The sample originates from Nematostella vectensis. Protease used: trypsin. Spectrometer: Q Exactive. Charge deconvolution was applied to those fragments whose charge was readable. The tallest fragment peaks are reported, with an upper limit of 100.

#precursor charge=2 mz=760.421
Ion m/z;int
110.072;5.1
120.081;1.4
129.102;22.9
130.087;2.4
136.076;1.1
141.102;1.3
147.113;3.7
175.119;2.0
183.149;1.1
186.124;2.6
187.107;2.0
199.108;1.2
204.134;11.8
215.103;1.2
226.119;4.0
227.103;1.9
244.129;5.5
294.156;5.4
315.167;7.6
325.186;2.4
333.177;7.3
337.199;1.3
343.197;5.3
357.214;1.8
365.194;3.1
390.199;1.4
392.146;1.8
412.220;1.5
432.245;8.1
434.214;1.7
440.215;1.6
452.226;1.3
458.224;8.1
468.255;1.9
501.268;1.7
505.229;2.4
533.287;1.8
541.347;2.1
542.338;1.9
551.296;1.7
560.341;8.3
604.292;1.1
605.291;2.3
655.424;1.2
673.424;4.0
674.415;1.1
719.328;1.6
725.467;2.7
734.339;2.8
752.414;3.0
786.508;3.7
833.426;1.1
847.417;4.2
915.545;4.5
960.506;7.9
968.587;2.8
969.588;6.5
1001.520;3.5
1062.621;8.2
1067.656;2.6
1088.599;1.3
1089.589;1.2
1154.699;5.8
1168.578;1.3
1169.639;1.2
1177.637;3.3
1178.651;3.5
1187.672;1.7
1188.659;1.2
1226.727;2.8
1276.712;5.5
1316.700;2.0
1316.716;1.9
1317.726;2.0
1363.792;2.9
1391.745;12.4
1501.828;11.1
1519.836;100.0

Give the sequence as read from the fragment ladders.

From precursor m/z 760.421 and charge 2+, the neutral mass comes to 1518.827 Da.

y series read C-terminus first; origin at water plus a proton (19.018):
y1 147.113: +128.095 = K
y2 204.134: +57.021 = G
y3 333.177: +129.043 = E
y4 432.245: +99.068 = V
y5 560.341: +128.096 = K
y6 673.424: +113.083 = L/I
y7 786.508: +113.084 = L/I
y8 915.545: +129.037 = E
y9 1062.621: +147.076 = F
y10 1177.637: +115.016 = D
y11 1276.712: +99.075 = V
y12 1391.745: +115.033 = D
Taking the last y ion from MH+ leaves 128.09 = K

b ladder as read from the N-terminus, with a proton (1.007) as the base:
b2 244.129: +243.122 = a gap that may be D + K, or R + S (this step gives no order)
b3 343.197: +99.068 = V
b4 458.224: +115.027 = D
b5 605.291: +147.067 = F
b6 734.339: +129.048 = E
b7 847.417: +113.078 = L/I
b8 960.506: +113.089 = L/I
b9 1088.599: +128.093 = K
b10 1187.672: +99.073 = V
b11 1316.716: +129.044 = E
Last b ion to whole peptide (MH+, less water): 185.11 = a gap that may be G + K (this step gives no order)

The spectrum matches KDVDFELIKVEGK, whose calculated mass is 1518.829 Da. The ladders do not distinguish L from I.

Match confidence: confident
Peak identities:
immonium F	120.08
y1-18	129.10
y1-17	130.09
y1	147.11
y2-18	186.12
y2-17	187.11
y2	204.13
b2-18	226.12
b2-17	227.10
b2	244.13
y3-18	315.17
b3-18	325.19
y3	333.18
b3	343.20
int(KVE)	357.21
int(FEL)	390.20
int(DFE)	392.15
y4	432.25
b4-18	440.22
b4	458.22
int(DFEL)	505.23
y5	560.34
b5	605.29
y6	673.42
b6	734.34
y7	786.51
b7	847.42
y8	915.55
b8	960.51
y9	1062.62
b9	1088.60
y10	1177.64
b10	1187.67
y11	1276.71
b11	1316.72
b11 iso1	1317.73
y12	1391.75
precursor	1519.84